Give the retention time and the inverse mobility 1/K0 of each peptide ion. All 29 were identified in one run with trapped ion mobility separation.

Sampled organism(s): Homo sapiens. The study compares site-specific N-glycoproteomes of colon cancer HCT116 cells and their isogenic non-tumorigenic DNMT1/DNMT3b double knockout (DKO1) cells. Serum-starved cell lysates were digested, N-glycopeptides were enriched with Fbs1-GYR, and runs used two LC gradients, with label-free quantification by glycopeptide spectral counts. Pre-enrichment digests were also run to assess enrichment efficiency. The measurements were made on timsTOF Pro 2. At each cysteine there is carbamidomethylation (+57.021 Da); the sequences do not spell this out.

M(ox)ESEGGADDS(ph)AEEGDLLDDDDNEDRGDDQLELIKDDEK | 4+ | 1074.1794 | 64.4 min | 0.992
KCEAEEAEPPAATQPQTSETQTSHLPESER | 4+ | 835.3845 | 31.1 min | 0.833
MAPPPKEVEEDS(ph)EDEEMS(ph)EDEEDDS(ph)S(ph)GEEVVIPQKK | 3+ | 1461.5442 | 63.8 min | 1.155
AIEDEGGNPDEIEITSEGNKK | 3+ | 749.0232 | 36.8 min | 0.957
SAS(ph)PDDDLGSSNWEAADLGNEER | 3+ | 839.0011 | 64.0 min | 0.906
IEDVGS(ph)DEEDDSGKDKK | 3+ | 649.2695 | 12.1 min | 0.808
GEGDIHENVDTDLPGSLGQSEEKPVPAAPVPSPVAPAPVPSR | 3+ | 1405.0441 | 67.9 min | 1.172
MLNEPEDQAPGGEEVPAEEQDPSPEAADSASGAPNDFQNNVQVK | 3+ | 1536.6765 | 61.2 min | 1.190
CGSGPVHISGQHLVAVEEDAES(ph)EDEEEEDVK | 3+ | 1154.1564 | 52.5 min | 1.073
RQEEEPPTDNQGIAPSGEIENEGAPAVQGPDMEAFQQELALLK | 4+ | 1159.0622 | 91.6 min | 0.987
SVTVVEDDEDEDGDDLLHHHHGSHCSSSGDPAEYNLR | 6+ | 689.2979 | 44.3 min | 0.957
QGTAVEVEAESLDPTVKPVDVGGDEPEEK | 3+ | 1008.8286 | 61.4 min | 1.023
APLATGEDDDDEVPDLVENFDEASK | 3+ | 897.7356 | 78.9 min | 0.970
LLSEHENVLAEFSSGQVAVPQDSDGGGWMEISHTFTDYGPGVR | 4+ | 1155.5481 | 92.4 min | 1.002
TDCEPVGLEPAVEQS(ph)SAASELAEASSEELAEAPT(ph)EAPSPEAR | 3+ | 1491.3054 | 84.7 min | 1.192
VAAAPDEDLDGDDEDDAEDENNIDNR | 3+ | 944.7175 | 43.3 min | 1.043
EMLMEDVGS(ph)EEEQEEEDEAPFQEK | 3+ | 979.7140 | 72.8 min | 0.957
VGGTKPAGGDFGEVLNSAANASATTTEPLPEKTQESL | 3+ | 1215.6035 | 70.4 min | 1.177
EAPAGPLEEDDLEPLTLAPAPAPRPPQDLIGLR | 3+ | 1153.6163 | 90.8 min | 1.098
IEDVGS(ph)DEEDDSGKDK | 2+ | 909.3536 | 17.4 min | 1.035
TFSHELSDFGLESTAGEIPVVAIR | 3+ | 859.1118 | 84.7 min | 0.939
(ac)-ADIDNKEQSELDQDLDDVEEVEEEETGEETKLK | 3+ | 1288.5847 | 85.9 min | 1.152
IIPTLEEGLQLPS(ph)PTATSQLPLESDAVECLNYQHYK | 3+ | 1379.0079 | 95.5 min | 1.172
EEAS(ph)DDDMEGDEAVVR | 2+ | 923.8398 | 39.5 min | 1.036
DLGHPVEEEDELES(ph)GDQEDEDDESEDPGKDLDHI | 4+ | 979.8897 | 63.6 min | 0.948
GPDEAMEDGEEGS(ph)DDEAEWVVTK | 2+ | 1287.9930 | 63.2 min | 1.243
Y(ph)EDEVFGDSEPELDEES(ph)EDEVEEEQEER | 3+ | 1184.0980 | 74.4 min | 1.014
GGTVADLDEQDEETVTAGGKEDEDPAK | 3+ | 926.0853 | 41.3 min | 1.079
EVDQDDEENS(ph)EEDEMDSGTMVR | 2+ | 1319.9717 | 46.0 min | 1.245